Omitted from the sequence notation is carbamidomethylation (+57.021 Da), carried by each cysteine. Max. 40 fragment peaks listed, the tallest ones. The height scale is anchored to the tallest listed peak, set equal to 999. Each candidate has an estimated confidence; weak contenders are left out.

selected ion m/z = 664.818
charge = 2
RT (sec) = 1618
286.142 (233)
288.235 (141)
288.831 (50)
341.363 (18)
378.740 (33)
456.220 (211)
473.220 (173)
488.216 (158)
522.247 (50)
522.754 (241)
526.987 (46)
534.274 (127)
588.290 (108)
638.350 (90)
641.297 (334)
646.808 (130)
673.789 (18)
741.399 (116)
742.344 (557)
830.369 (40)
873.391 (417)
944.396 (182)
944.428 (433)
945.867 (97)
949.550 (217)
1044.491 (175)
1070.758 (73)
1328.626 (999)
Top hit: GLDVAMTVHDDR, probability 0.90
Monoisotopic mass: 1327.6190 Da; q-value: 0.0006; Protein: Aminomethyltransferase (CHLRE_03g193750v5, A0A2K3DYI9); Order taken from the database: G1-D3, V8-R12
Fragment assignments: 1328.63 -> prec, 742.34 -> y6, 944.43 -> y8, 873.39 -> y7, 641.30 -> y5, 286.14 -> b3, 522.25 -> y9²⁺

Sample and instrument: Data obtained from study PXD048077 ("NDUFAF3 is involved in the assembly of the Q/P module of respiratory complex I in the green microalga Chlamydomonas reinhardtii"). Species of origin: Chlamydomonas reinhardtii. Recorded for this sample: material: purified mitochondria; extract: immunoprecipitation eluate. The protease here was trypsin. What were the spectra measured on? Q Exactive.